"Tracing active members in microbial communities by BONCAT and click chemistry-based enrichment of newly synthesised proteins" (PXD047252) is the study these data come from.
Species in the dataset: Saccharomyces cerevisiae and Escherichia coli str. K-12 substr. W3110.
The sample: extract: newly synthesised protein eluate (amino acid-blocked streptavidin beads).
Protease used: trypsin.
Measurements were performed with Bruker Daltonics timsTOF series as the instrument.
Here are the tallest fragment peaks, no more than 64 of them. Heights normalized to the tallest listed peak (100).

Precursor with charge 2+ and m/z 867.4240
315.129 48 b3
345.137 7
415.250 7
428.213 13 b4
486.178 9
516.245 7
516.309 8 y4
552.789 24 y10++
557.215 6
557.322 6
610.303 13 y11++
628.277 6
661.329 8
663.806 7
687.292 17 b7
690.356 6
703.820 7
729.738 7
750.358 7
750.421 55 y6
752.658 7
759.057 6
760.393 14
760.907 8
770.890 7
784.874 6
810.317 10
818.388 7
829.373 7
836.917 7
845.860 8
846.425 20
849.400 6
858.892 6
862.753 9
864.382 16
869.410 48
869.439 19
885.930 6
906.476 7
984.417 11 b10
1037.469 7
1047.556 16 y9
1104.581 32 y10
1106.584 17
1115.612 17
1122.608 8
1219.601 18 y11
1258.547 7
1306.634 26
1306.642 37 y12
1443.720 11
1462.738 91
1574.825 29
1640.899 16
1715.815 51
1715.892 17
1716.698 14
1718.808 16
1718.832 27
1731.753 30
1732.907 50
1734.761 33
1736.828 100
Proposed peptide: (carb)-GDVISDGPEAPHDILR, less likely
Measured neutral mass: 1732.833 Da